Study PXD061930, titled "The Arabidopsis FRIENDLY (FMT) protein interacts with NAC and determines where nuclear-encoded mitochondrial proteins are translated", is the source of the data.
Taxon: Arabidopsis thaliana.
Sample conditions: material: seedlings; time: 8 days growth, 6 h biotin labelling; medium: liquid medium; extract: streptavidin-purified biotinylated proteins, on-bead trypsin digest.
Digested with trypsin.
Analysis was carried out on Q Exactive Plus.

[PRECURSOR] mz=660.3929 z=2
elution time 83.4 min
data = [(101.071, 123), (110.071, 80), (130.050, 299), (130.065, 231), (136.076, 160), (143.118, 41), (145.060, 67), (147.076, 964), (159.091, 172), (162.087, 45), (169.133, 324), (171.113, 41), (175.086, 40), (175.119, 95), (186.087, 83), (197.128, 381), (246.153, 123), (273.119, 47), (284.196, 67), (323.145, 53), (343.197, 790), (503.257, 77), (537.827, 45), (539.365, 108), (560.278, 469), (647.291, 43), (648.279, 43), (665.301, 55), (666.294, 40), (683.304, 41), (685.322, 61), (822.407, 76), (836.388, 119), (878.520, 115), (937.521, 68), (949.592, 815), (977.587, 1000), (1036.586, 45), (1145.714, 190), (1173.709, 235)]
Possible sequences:
- GLLVRPQGGVPVQ: 99%
Mods: none
Molecular formula: C59H102N18O16
Precursor mass error: -0.7 ppm
Intensity explained: 73%
Stretches of unproven order: G1-L2, P6-G9
Peak identities: 101.07 (Imm-Q), 130.05 (y1-NH3), 143.12 (a2), 147.08 (y1), 169.13 (internal VP-CO), 171.11 (b2), 186.09 (internal QG), 197.13 (internal VP), 284.20 (b3), 343.20 (y3), 537.83 (b11++), 539.37 (b5), 878.52 (b9), 937.52 (y9), 949.59 (a10), 977.59 (b10), 1036.59 (y10), 1145.71 (a12), 1173.71 (b12)